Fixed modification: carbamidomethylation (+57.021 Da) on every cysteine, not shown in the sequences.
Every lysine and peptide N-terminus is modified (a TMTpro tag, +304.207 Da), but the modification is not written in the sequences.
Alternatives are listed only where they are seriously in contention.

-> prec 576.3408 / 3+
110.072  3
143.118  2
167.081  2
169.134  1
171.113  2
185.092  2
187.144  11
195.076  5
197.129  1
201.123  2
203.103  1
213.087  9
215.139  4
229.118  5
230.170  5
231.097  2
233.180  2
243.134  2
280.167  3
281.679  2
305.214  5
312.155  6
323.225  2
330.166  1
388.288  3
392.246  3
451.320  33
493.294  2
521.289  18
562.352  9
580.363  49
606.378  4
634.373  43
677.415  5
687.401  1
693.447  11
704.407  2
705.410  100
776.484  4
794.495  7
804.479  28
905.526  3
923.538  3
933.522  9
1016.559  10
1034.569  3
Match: SELAVETLEK
Certainty: 99%
PTMs: only the fixed ones
Molecular formula: C64[13C]14H133N13[15N]4O25
Monoisotopic mass: 1726.0010 Da
Matched intensity: 93%
Bonds covered: 9 of 9
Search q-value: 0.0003
Species: Python bivittatus
Measured neutral mass: 1726.001 Da
Residues whose order the peaks leave open: none
Peaks accounted for:
- y(1), 451.320
- y(2), 580.363
- y(3), 693.447
- y(4), 794.495
- y(5), 923.538
- b(1), 392.246
- b(2), 521.289
- b(3), 634.373
- b(4), 705.410
- b(5), 804.479
- b(6), 933.522
- b(7), 1034.569
- y(2)-H2O, 562.352
- y(2)-H2O^2, 281.679
- y(4)-H2O, 776.484
- y(5)-H2O, 905.526
- b(4)-H2O, 687.401
- b(7)-H2O, 1016.559
- a(2), 493.294
- a(3), 606.378
- a(4), 677.415
- internal AV-CO, 143.118
- internal AV, 171.113
- internal TL-CO, 187.144
- internal TL-H2O, 197.129
- internal VE-CO, 201.123
- internal ET-CO, 203.103
- internal ET-H2O, 213.087
- internal TL, 215.139
- internal VE, 229.118
- internal ET, 231.097
- internal EL, 243.134
- internal VET-H2O, 312.155
- internal VET, 330.166
- whole tag, 305.214

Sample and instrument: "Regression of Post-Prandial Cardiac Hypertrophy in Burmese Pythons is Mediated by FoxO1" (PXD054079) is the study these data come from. Organism(s): Python bivittatus. Experimental condition: material: heart ventricle tissue; mixed: pooled feeding timepoints (TMT multiplex). The proteins were cleaved with trypsin. Spectra from Q Exactive HF-X. Peaks come from MaxQuant's processed lists, in which most multiply charged fragments are given as 1+.